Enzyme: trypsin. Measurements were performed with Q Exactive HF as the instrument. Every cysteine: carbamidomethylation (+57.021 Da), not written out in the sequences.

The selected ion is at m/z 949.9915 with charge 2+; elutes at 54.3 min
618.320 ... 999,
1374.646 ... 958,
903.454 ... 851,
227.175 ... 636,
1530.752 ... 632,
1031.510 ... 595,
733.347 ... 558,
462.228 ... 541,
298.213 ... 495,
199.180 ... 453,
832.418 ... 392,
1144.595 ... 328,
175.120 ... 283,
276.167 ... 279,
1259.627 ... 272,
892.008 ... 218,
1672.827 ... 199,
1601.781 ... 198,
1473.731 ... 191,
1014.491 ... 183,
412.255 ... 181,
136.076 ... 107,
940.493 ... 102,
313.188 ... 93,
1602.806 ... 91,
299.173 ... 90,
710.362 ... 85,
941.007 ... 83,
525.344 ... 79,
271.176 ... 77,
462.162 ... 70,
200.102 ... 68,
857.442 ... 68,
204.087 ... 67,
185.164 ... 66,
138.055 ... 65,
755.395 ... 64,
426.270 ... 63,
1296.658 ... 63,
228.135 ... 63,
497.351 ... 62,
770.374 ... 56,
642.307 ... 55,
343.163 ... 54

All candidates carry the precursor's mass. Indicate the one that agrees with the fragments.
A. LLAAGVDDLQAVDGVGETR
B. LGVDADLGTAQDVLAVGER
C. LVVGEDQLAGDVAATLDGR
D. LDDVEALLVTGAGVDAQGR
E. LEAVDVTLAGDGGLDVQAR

A, peptide LLAAGVDDLQAVDGVGETR. b and y ions matched to peaks: 20 for A, 1 for B, 2 for C, 1 for D and 1 for E.

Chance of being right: 0.99
Identified fragments:
y1	175.12
a2	199.18
int(QA)	200.10
b2	227.18
int(AGV)	228.14
y2	276.17
b3	298.21
int(QAV)	299.17
int(LQA)	313.19
int(AGVD)	343.16
int(LQAV)	412.26
b5	426.27
y4	462.23
b6	525.34
y6	618.32
y7	733.35
b8	755.40
y8	832.42
y9	903.45
y10-NH3	1014.49
y10	1031.51
y11	1144.60
y12	1259.63
y13	1374.65
y14	1473.73
y15	1530.75
y16	1601.78
y17	1672.83